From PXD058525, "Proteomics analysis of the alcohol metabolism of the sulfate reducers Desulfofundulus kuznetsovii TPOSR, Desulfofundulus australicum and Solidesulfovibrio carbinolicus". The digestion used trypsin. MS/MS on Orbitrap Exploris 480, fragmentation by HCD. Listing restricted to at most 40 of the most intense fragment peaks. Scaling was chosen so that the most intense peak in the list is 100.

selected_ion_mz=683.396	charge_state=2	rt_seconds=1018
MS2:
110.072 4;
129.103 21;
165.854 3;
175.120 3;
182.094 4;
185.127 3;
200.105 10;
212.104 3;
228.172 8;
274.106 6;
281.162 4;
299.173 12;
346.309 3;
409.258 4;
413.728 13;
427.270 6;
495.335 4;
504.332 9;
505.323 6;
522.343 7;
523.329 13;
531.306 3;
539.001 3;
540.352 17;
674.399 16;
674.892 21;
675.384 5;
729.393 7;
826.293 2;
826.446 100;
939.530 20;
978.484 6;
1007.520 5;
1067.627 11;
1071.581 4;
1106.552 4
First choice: QAVKLPPGAEVTR 99%
Molecular formula: C60H104N18O18 | Intensity explained: 75% | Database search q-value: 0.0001 | From protein: Uncharacterized protein (C3Y92_13425, A0A4P6HS49) | Location: 1085-1097 | Observed mass: 1364.777 Da
Marked peaks: y8 826.446, prec-NH3^2 674.892, y9 939.530, b5 540.352, prec-H2O^2 674.399, y8^2 413.728, b5-NH3 523.329, b3 299.173, y10 1067.627, b2 200.105, int(VK) 228.172, y7 729.393, b5-H2O 522.343, b4 427.270, b3-H2O 281.162, b4-H2O 409.258, b2-H2O 182.094, y1 175.120